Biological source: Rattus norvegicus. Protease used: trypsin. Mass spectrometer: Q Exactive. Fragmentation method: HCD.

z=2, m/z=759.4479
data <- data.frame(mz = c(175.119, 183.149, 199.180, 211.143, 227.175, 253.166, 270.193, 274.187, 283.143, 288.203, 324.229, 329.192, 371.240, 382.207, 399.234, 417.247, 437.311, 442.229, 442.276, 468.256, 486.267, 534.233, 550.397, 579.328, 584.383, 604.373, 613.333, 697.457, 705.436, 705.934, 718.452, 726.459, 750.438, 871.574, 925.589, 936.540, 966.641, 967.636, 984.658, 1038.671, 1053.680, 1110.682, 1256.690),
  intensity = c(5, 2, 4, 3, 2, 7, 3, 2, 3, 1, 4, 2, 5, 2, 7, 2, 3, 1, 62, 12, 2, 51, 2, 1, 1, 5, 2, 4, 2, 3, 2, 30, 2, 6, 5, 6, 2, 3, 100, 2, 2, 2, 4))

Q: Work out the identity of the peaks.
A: 175.119: y1 +R; 288.203: y2 +L; 871.574: y7; 984.658: y8 +L; 270.193: b2 +LR; 399.234: b3 +E; 534.233: b4 +C[Dioxidation]; 967.636: y8-NH3; 253.166: b2-NH3; 382.207: b3-NH3; 371.240: a3; 750.438: p-H2O(2+); 183.149: LP-CO internal; 199.180: LI-CO internal; 211.143: LP internal; 227.175: LI internal; 324.229: LPL internal; 437.311: LPLI internal; 584.383: PLIIF internal

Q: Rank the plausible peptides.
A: LREC[Dioxidation]LPLIIFLR
Match confidence: 90%

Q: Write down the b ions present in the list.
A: b2, b3 and b4.